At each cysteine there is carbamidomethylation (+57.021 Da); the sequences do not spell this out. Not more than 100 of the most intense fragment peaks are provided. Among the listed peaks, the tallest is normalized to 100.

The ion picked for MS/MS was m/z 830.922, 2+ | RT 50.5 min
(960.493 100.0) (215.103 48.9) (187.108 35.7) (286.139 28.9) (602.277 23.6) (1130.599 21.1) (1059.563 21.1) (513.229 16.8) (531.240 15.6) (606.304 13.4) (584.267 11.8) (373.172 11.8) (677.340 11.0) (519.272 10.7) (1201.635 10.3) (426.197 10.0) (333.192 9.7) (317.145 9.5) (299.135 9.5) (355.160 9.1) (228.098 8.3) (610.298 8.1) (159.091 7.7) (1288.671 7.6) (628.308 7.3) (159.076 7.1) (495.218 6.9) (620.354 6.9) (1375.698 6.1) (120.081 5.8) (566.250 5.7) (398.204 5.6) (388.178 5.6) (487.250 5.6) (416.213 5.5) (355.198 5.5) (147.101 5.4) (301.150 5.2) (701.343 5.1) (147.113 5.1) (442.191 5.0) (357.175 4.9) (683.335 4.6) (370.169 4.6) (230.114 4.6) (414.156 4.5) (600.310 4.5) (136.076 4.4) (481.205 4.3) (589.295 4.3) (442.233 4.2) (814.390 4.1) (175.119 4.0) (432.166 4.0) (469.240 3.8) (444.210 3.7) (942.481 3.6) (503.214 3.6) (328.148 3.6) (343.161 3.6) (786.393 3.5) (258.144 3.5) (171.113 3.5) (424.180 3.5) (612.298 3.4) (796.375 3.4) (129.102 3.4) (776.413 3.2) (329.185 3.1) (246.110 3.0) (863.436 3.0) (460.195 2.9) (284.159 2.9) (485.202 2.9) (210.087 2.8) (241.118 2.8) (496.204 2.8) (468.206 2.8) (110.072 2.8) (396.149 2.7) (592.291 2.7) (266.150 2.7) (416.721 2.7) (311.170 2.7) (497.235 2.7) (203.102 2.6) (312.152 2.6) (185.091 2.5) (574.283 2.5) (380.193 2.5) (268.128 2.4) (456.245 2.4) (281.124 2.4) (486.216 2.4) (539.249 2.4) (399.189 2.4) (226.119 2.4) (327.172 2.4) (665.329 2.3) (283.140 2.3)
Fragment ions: 147.113 = y1 | 333.192 = y2 | 519.272 = y3 | 606.304 = y4 | 677.340 = y5 | 776.413 = y6 | 863.436 = y7 | 960.493 = y8 | 1059.563 = y9 | 1130.599 = y10 | 1201.635 = y11 | 1288.671 = y12 | 1375.698 = y13 | 215.103 = b2 | 286.139 = b3 | 373.172 = b4 | 531.240 = b6 | 602.277 = b7 | 701.343 = b8 | 129.102 = y1-H2O | 942.481 = y8-H2O | 268.128 = b3-H2O | 355.160 = b4-H2O | 442.191 = b5-H2O | 513.229 = b6-H2O | 584.267 = b7-H2O | 683.335 = b8-H2O | 187.108 = a2 | 258.144 = a3 | 574.283 = a7 | 159.076 = internal AS | 171.113 = internal VA | 185.091 = internal PS | 228.098 = internal ASS-H2O | 230.114 = internal SAA | 246.110 = internal ASS | 266.150 = internal VPS-H2O | 284.159 = internal VPS | 317.145 = internal ASSA | 355.198 = internal AVPS | 442.233 = internal PSVAS | 460.195 = internal SWW | 628.308 = internal PSVASW | 159.091 = immonium W
Possible identities:
1) DVASSAAVPSVASWWK, 0.99
Modified residues: none
Monoisotopic mass: 1659.8257 Da
Source protein: Protein EXORDIUM-like 2 (EXL2, Q9FE06)
Taxon: Arabidopsis thaliana
Precursor neutral mass: 1659.829 Da

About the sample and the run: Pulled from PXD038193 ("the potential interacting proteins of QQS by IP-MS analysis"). Derived from Arabidopsis thaliana. Experimental condition: material: anthers; time: flower stage 12-15; genotype: QQS overexpression (35S:QQS-GFP); extract: anti-GFP immunoprecipitation. Digestion was done with trypsin. Which instrument and fragmentation? LTQ and HCD.